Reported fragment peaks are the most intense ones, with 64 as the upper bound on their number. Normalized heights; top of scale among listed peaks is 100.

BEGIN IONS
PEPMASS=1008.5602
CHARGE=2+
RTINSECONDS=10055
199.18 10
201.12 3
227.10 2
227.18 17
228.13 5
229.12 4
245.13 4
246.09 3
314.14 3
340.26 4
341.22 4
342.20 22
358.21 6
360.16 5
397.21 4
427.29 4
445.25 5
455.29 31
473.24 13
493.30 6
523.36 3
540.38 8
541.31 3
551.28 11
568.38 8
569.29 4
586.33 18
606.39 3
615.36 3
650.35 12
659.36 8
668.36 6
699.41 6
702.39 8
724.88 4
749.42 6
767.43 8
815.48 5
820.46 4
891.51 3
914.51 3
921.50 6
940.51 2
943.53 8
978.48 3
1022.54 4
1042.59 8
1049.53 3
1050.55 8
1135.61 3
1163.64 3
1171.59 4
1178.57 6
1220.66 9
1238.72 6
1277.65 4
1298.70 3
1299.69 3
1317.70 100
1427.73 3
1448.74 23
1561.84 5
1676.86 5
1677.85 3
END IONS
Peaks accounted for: [(551.28, "y4"), (650.35, "y5"), (749.42, "y6"), (820.46, "y7"), (921.50, "y8"), (1050.55, "y9"), (1163.64, "y10"), (1220.66, "y11"), (1317.70, "y12"), (659.36, "y12^2"), (1448.74, "y13"), (724.88, "y13^2"), (1561.84, "y14"), (1676.86, "y15"), (227.18, "b2"), (340.26, "b3"), (455.29, "b4"), (699.41, "b6"), (1299.69, "y12-18"), (199.18, "a2"), (427.29, "a4"), (201.12, "int LD-28"), (229.12, "int LD"), (245.13, "int IM"), (342.20, "int LLD"), (360.16, "int DIM"), (397.21, "int PGLE"), (473.24, "int LDIM"), (569.29, "int PGLETA")]
Suggested sequence: LLLDIMPGLETAVVFQEK
Assignment confidence: 0.99
Modified residues: none; Molecular formula: C93H154N20O27S; Protein's organism: Homo sapiens; Precursor neutral mass: 2015.106 Da; Residues the ladder does not order: F15-K18

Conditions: The sample material stems from Homo sapiens. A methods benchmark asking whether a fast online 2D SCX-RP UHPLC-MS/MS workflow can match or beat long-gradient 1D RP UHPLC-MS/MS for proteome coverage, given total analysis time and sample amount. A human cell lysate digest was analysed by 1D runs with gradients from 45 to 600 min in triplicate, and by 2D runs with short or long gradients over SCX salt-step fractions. Conditions of this sample: run type: fraction series; material: cell lysate tryptic digest; method: 2D SCX-RP UHPLC-MS/MS, long gradients; fraction: SCX 20 mM salt step. For digestion, trypsin was used. The experiment used HCD for fragmentation.